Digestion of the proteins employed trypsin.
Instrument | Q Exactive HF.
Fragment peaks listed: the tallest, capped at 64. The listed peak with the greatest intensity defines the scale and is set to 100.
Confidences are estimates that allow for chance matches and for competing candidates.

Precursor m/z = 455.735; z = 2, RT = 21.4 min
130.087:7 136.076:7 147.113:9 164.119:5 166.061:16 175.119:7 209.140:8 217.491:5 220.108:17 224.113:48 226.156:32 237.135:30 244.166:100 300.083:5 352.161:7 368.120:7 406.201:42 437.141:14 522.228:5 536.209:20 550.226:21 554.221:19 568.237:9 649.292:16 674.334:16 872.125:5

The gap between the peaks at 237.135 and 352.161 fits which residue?
Measured gap 115.026 versus residue mass 115.027: a match to aspartate (D).

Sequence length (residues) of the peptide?
It has 8 residues.

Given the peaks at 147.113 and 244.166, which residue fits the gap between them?
Spacing 97.053 -> proline (P), residue mass 97.053.

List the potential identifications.
  VHDDSIPK [confident, 99%]

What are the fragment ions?
130.087 y_1-NH3
147.113 y_1
209.140 a_2
226.156 y_2-H2O
237.135 b_2
244.166 y_2
352.161 b_3
368.120 internal-HDD
406.201 y_7(2+)
536.209 b_5-H2O
554.221 b_5
649.292 b_6-H2O
674.334 y_6

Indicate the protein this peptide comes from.
Probable bifunctional methylthioribulose-1-phosphate dehydratase/enolase-phosphatase E1 (KK1_014275, A0A151SVM5), residues 56 to 63.